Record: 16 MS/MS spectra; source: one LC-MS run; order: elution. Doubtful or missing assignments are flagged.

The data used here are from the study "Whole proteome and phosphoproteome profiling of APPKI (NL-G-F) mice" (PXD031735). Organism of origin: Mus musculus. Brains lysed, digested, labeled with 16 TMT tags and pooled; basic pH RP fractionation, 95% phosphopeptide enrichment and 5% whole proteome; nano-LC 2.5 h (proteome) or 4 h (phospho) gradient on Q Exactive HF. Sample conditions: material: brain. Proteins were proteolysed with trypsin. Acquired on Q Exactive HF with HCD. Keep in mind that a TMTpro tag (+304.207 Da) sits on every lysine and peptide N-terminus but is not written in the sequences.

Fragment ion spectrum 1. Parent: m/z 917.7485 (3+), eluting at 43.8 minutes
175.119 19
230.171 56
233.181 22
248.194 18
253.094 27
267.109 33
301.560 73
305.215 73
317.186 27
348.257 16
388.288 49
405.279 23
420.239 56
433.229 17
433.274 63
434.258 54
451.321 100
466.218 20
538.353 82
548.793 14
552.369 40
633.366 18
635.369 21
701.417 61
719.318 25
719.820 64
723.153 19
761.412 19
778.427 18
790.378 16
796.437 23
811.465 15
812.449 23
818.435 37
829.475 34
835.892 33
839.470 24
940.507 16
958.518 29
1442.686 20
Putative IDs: {"QTTGS[Phospho]GSS[Phospho]QELDHEQYSK selected as M+1": "40%", "QTTGS[Phospho]GS[Phospho]SQELDHEQYSK selected as M+1": "30%", "QTTGSGS[Phospho]S[Phospho]QELDHEQYSK selected as M+1": "15%", "another sequence or form": "15%"}
Annotation (best match): [(451.321, "y1"), (538.353, "y2"), (305.215, "tag ion"), (433.274, "b1"), (701.417, "y3"), (818.435, "b6-H3PO4"), (829.475, "y4"), (958.518, "y5"), (812.449, "y4-NH3"), (405.279, "a1"), (635.369, "b3"), (761.412, "b5-H3PO4"), (940.507, "y5-H2O"), (811.465, "y4-H2O")]

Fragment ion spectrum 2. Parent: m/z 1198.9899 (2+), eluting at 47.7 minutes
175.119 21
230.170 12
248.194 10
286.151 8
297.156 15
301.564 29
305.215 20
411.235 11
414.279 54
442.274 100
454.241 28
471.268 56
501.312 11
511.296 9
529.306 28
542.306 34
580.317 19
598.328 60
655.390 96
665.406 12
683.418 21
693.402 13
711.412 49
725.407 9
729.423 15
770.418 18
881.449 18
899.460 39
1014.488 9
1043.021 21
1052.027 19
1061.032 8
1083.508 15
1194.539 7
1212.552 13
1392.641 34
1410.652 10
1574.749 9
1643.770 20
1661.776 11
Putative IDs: {"HSS[Phospho]LPT[Phospho]ES[Phospho]DEDIAPAQR": "95%"}
Annotation: [(442.274, "b1"), (655.390, "y6"), (598.328, "b3-H3PO4"), (471.268, "y4"), (414.279, "a1"), (711.412, "b4-H3PO4"), (899.460, "y8"), (542.306, "y5"), (454.241, "y4-NH3"), (529.306, "b2"), (175.119, "y1"), (305.215, "tag ion"), (881.449, "y8-H2O"), (770.418, "y7"), (297.156, "internal-PAQ"), (1083.508, "y10-H3PO4"), (1212.552, "y11-H3PO4"), (501.312, "a2"), (511.296, "b2-H2O"), (1014.488, "y9"), (286.151, "y2-NH3")]

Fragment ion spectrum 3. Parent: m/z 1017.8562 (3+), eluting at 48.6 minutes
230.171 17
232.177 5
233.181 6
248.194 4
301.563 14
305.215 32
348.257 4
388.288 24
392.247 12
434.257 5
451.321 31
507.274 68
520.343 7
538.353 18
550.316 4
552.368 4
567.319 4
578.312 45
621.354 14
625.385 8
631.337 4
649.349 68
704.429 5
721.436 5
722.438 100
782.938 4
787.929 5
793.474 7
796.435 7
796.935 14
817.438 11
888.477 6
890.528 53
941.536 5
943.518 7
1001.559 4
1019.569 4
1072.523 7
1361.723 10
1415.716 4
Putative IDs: {"SDAAPAAS[Phospho]DSKPSSAEPAPSSK selected as M+1": "80%", "SDAAPAASDS[Phospho]KPSSAEPAPSSK selected as M+1": "15%"}
Annotation (best match): [(722.438, "y4"), (649.349, "b4"), (507.274, "b2"), (890.528, "y6"), (578.312, "b3"), (305.215, "tag ion"), (451.321, "y1"), (538.353, "y2"), (621.354, "a4"), (796.935, "b11-H3PO4^2+ isotope"), (392.247, "b1"), (817.438, "b6"), (1361.723, "y11"), (625.385, "y3"), (793.474, "y5"), (796.435, "b11-H3PO4^2+"), (520.343, "y2-H2O"), (1072.523, "b9-H3PO4"), (888.477, "b7"), (704.429, "y4-H2O"), (550.316, "a3"), (1019.569, "y7"), (1001.559, "y7-H2O"), (631.337, "b4-H2O")]

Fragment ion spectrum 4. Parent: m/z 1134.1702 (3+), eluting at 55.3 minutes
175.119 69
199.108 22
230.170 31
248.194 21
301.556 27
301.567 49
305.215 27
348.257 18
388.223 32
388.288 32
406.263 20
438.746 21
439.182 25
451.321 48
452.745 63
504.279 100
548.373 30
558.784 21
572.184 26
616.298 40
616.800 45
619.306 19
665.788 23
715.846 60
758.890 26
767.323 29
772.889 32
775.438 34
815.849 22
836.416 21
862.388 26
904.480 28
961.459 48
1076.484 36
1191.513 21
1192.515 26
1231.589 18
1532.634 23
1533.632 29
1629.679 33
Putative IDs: {"TSRGS[Phospho]EPDDAQLQPPEDDDVNEDTVER selected as M+2": "70%", "TS[Phospho]RGSEPDDAQLQPPEDDDVNEDTVER selected as M+2": "25%"}
Annotation (best match): [(504.279, "y4"), (175.119, "y1"), (452.745, "b6-H3PO4^2+"), (715.846, "b11-H3PO4^2+"), (961.459, "y8"), (616.800, "b9-H3PO4^2+ isotope"), (616.298, "b9-H3PO4^2+"), (1076.484, "y9"), (775.438, "b5-H3PO4"), (1629.679, "y14"), (388.223, "b5-H3PO4^2+"), (1533.632, "y13 isotope"), (904.480, "b6-H3PO4"), (305.215, "tag ion"), (1192.515, "y10 isotope"), (572.184, "internal-PEDDD"), (862.388, "y7"), (439.182, "internal-PPED"), (1532.634, "y13"), (558.784, "b8-H3PO4^2+"), (836.416, "b13-H3PO4^2+"), (1191.513, "y10"), (406.263, "b1"), (619.306, "y5"), (1231.589, "b9-H3PO4")]

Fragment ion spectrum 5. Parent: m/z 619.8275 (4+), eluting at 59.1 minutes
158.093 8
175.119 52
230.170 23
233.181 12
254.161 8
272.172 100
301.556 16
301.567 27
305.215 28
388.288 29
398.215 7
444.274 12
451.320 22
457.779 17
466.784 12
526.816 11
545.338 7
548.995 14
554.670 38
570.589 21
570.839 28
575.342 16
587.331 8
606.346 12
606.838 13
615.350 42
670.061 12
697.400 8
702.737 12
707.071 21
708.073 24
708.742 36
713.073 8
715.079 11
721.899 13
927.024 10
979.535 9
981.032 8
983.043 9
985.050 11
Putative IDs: {"GKEELS[Phospho]ASGKGS[Phospho]PR selected as M+1": "45%", "GKEELSAS[Phospho]GKGS[Phospho]PR selected as M+1": "40%"}
Annotation (best match): [(272.172, "y2"), (175.119, "y1"), (305.215, "tag ion"), (444.274, "y6-H3PO4^2+"), (526.816, "b4^2+"), (254.161, "y2-H2O"), (158.093, "y1-NH3"), (398.215, "y4-H3PO4")]

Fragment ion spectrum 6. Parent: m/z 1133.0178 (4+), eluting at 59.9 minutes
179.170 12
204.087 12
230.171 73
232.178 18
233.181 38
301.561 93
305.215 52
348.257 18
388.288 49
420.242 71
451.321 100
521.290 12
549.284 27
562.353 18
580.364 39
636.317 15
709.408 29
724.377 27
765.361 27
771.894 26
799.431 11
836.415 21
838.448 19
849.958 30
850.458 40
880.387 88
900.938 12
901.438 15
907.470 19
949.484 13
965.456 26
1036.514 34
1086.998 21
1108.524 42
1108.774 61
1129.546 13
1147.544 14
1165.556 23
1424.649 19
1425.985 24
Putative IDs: {"DESEDTKEEEEGGEGEEEDTKES[Phospho]EEEEK selected as M+1": "98%"}
Annotation: [(451.321, "y1"), (880.387, "b5"), (420.242, "b1"), (305.215, "tag ion"), (850.458, "y9-H3PO4^2+ isotope"), (580.364, "y2"), (1036.514, "y6-H3PO4"), (849.958, "y9-H3PO4^2+"), (709.408, "y3"), (765.361, "b4"), (549.284, "b2"), (965.456, "b11^2+"), (771.894, "b8^2+"), (1165.556, "y7-H3PO4"), (1086.998, "b14^2+"), (836.415, "b9^2+"), (907.470, "y10-H3PO4^2+"), (838.448, "y4"), (562.353, "y2-H2O"), (636.317, "b3"), (901.438, "b10^2+ isotope"), (949.484, "y5-H2O"), (1129.546, "y14-H3PO4^2+"), (521.290, "a2"), (900.938, "b10^2+"), (799.431, "y8-H3PO4^2+")]

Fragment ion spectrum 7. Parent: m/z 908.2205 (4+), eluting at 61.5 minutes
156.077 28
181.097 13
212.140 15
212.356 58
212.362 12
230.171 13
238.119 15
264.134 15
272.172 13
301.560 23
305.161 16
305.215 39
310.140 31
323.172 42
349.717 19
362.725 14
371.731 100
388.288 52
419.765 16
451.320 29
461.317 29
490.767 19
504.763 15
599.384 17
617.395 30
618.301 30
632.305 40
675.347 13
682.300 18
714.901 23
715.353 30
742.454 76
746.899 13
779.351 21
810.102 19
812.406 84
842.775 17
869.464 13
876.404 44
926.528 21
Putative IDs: {"RPTT[Phospho]PAPTPTTPPQPPDPSKPPPGPM[Oxidation]QH selected as M+1": "80%", "RPT[Phospho]TPAPTPTTPPQPPDPSKPPPGPM[Oxidation]QH selected as M+1": "10%"}
Annotation (best match): [(371.731, "b4-H3PO4^2+"), (812.406, "y8-CH4SO"), (742.454, "b4-H3PO4"), (876.404, "y8"), (323.172, "internal-PPQ"), (632.305, "internal-PPQPPD"), (305.215, "tag ion"), (310.140, "internal-PPD"), (715.353, "y7-CH4SO"), (618.301, "y6-CH4SO"), (617.395, "internal-PSK"), (461.317, "b1"), (156.077, "y1"), (714.901, "y11-CH4SO^2+"), (926.528, "internal-PPDPSK"), (779.351, "y7"), (682.300, "y6"), (599.384, "internal-PSK-H2O"), (504.763, "b6^2+"), (746.899, "y11^2+")]

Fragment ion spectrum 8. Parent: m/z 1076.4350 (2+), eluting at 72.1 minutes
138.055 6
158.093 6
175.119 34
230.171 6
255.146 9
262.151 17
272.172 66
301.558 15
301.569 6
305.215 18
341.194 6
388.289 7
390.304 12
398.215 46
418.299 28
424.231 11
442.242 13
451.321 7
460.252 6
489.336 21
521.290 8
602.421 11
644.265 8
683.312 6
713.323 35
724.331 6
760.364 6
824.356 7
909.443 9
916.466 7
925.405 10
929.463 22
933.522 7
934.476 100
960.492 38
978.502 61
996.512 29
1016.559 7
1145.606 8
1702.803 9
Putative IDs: {"LALSEDT[Phospho]EPS[Phospho]SS[Phospho]ESR": "35%", "LALSEDT[Phospho]EPS[Phospho]S[Phospho]SESR": "25%", "LALSEDT[Phospho]EPSS[Phospho]S[Phospho]ESR": "15%", "LALSEDTEPS[Phospho]S[Phospho]S[Phospho]ESR": "5%", "another sequence or form": "20%"}
Annotation (best match): [(175.119, "y1"), (418.299, "b1"), (489.336, "b2"), (305.215, "tag ion"), (262.151, "y2"), (390.304, "a1"), (602.421, "b3"), (1145.606, "b8-H3PO4"), (933.522, "b6"), (1016.559, "b7-H3PO4"), (158.093, "y1-NH3")]

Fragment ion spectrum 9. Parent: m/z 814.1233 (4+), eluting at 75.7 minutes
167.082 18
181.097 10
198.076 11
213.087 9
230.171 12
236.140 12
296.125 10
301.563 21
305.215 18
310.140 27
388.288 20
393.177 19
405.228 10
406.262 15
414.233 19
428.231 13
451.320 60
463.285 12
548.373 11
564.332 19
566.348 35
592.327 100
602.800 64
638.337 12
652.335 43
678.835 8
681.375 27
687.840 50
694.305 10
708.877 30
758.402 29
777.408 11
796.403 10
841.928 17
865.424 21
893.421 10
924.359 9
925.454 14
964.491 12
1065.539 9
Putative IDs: {"TGEPS[Phospho]PPHDVLHEPPDTVS[Phospho]DDDK selected as M+1": "98%"}
Annotation: [(592.327, "b3"), (602.800, "b9-H3PO4^2+"), (451.320, "y1"), (687.840, "y10-H3PO4^2+"), (652.335, "b10-H3PO4^2+"), (566.348, "y2"), (708.877, "b11-H3PO4^2+"), (758.402, "b5-H3PO4"), (310.140, "internal-PPD"), (681.375, "y3"), (865.424, "y5-H3PO4"), (564.332, "a3"), (305.215, "tag ion"), (841.928, "b13-H3PO4^2+"), (406.262, "b1"), (964.491, "y6-H3PO4"), (463.285, "b2"), (777.408, "b12-H3PO4^2+"), (796.403, "y4"), (213.087, "internal-PD"), (1065.539, "y7-H3PO4")]

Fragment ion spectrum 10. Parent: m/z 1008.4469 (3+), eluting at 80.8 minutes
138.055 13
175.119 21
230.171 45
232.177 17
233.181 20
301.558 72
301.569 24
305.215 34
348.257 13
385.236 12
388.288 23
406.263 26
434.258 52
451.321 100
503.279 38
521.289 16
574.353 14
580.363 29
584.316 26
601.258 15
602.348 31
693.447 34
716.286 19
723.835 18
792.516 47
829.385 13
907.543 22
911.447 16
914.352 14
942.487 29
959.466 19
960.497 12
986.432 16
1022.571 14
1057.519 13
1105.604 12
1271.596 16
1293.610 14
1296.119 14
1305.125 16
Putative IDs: {"ES[Phospho]VVS[Phospho]GDDRAEEDM[Oxidation]DDVLEK selected as M+1": "90%"}
Annotation: [(451.321, "y1"), (434.258, "b1"), (792.516, "y4"), (503.279, "b2-H3PO4"), (693.447, "y3"), (305.215, "tag ion"), (602.348, "b3-H3PO4"), (580.363, "y2"), (406.263, "a1"), (907.543, "y5"), (601.258, "b2"), (1022.571, "y6"), (1105.604, "y7-CH4SO")]

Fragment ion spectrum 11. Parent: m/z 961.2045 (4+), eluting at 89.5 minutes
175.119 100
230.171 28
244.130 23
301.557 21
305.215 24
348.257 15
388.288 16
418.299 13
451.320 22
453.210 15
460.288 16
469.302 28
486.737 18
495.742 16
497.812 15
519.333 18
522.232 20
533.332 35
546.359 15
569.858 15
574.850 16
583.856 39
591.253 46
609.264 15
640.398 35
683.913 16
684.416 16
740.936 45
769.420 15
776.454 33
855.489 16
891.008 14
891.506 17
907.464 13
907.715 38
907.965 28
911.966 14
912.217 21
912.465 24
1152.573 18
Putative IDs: {"KAEGATLSNATGAVES[Phospho]TSQAGDRGSVSS[Phospho]YDR selected as M+1": "25%", "KAEGATLSNATGAVESTS[Phospho]QAGDRGSVSS[Phospho]YDR selected as M+1": "25%", "KAEGATLSNATGAVESTSQAGDRGS[Phospho]VSS[Phospho]YDR selected as M+1": "20%", "KAEGATLSNATGAVEST[Phospho]SQAGDRGSVSS[Phospho]YDR selected as M+1": "15%", "another sequence or form": "15%"}
Annotation (best match): [(175.119, "y1"), (740.936, "b9^2+"), (583.856, "b6^2+"), (533.332, "b5^2+"), (640.398, "b7^2+"), (776.454, "b10^2+"), (469.302, "b3^2+"), (305.215, "tag ion"), (244.130, "internal-GSV"), (522.232, "y4-H3PO4"), (891.506, "b13^2+ isotope"), (684.416, "b8^2+ isotope"), (574.850, "b6-H2O^2+"), (683.913, "b8^2+"), (855.489, "b12^2+"), (453.210, "y3"), (497.812, "b4^2+"), (609.264, "y5-H3PO4"), (891.008, "b13^2+")]

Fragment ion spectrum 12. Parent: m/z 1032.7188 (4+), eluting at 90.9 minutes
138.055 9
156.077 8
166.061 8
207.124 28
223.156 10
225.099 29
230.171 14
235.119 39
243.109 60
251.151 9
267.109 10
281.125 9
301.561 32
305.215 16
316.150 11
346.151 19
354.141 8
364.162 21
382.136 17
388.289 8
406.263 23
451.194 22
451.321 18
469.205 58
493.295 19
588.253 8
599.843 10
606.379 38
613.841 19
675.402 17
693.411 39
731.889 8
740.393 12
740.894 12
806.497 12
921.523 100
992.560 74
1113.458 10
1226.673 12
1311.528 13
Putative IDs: {"TSLSLDAPHPSS[Phospho]PNSDNVGQLHIM[Oxidation]DYNETHPEHS selected as M+1": "70%", "TSLSLDAPHPS[Phospho]SPNSDNVGQLHIM[Oxidation]DYNETHPEHS selected as M+1": "15%", "another sequence or form": "15%"}
Annotation (best match): [(921.523, "b6"), (992.560, "b7"), (243.109, "y2"), (469.205, "y4"), (693.411, "b4"), (235.119, "internal-PH"), (606.379, "b3"), (225.099, "y2-H2O"), (207.124, "internal-PH-CO"), (406.263, "b1"), (451.194, "y4-H2O"), (364.162, "internal-HPE"), (346.151, "internal-HPE-H2O"), (613.841, "b9^2+"), (493.295, "b2"), (675.402, "b4-H2O"), (305.215, "tag ion"), (1311.528, "y11-CH4SO"), (1226.673, "b9"), (740.894, "b12-H3PO4^2+ isotope"), (740.393, "b12-H3PO4^2+"), (806.497, "b5"), (316.150, "internal-SLD"), (267.109, "internal-EH"), (1113.458, "y9"), (223.156, "internal-LH-CO"), (251.151, "internal-LH"), (354.141, "y3-H2O"), (588.253, "y5-H2O")]

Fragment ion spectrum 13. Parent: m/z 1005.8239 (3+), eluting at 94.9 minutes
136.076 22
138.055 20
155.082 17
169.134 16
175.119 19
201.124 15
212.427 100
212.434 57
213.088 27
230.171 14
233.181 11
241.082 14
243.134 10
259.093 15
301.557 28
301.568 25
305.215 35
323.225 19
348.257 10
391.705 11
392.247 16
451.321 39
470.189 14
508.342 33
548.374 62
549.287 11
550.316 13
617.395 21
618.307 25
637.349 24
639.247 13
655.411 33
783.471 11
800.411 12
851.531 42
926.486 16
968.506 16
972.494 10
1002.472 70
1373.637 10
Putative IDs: {"SASSYSDIEEIATPDSSAPSS[Phospho]PK selected as M+1": "80%", "another sequence or form": "20%"}
Annotation: [(1002.472, "b7"), (548.374, "y2"), (451.321, "y1"), (305.215, "tag ion"), (637.349, "b4"), (136.076, "immonium Y"), (617.395, "y3-H3PO4"), (392.247, "b1"), (550.316, "b3"), (800.411, "b5"), (1373.637, "b10")]

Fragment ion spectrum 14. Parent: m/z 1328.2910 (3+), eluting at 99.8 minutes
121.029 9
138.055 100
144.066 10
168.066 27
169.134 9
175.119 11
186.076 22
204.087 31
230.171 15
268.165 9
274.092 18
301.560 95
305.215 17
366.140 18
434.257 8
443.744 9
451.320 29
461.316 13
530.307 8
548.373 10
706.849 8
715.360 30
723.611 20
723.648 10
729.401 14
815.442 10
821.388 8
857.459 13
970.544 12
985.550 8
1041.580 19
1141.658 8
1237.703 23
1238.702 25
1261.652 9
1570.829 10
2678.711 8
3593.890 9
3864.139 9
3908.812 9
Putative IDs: {"RGNNS[Phospho]AVGSNADLTIEEDEEEEPVALQQAQQVR selected as M+2": "90%"}
Annotation: [(715.360, "b12-H3PO4^2+"), (1238.702, "y11 isotope"), (1237.703, "y11"), (1041.580, "y9"), (305.215, "tag ion"), (729.401, "y6"), (461.316, "b1"), (857.459, "y7"), (970.544, "y8"), (175.119, "y1"), (815.442, "b5-H3PO4"), (268.165, "internal-PVA"), (443.744, "b6-H3PO4^2+"), (985.550, "b7-H3PO4"), (530.307, "y4")]

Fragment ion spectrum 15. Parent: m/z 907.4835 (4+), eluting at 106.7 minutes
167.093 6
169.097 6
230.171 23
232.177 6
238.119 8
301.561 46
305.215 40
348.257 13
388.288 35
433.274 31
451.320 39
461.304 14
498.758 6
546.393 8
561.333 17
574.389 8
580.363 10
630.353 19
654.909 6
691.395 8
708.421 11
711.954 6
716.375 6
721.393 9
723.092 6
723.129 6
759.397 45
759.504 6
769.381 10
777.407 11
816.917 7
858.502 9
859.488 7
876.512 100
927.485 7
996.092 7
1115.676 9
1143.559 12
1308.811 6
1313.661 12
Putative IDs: {"QQS[Phospho]EPASELGHSLNENVLKPAQEK selected as M+1": "80%", "QQSEPAS[Phospho]ELGHSLNENVLKPAQEK selected as M+1": "15%"}
Annotation (best match): [(876.512, "y5"), (759.397, "b4-H3PO4"), (305.215, "tag ion"), (451.320, "y1"), (433.274, "b1"), (630.353, "b3-H3PO4"), (561.333, "b2"), (1313.661, "b10-H3PO4"), (1143.559, "b8-H3PO4"), (708.421, "y3"), (769.381, "b12-H3PO4^2+"), (580.363, "y2"), (858.502, "y5-H2O"), (546.393, "internal-LK"), (691.395, "y3-NH3"), (927.485, "b6-H3PO4"), (996.092, "y12^2+"), (859.488, "y5-NH3"), (759.504, "internal-NVLK"), (654.909, "y6^2+"), (169.097, "internal-PA"), (1308.811, "y6")]

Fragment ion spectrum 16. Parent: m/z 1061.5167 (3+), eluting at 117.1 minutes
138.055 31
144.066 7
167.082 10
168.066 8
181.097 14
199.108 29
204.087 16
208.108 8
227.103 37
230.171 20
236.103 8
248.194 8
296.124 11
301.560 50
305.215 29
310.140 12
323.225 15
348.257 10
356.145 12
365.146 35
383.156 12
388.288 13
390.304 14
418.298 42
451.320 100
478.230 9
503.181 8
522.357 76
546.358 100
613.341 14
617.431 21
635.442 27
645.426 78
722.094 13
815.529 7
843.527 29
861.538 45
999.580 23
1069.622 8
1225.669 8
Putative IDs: {"LQVPTPEEM[Oxidation]SNLT[Phospho]PESS[Phospho]PELAK selected as M+1": "35%", "LQVPTPEEM[Oxidation]SNLTPES[Phospho]S[Phospho]PELAK selected as M+1": "25%", "LQVPTPEEM[Oxidation]S[Phospho]NLTPESS[Phospho]PELAK selected as M+1": "10%", "LQVPTPEEM[Oxidation]SNLT[Phospho]PES[Phospho]SPELAK selected as M+1": "10%", "another sequence or form": "20%"}
Annotation (best match): [(451.320, "y1"), (546.358, "b2"), (645.426, "b3"), (522.357, "y2"), (861.538, "y5"), (418.298, "b1"), (227.103, "internal-PE"), (199.108, "internal-PT"), (305.215, "tag ion"), (843.527, "b5"), (635.442, "y3"), (617.431, "a3"), (390.304, "a1"), (181.097, "internal-PT-H2O"), (356.145, "internal-PEE"), (1069.622, "b7"), (503.181, "internal-PEEM[Oxidation]"), (815.529, "a5")]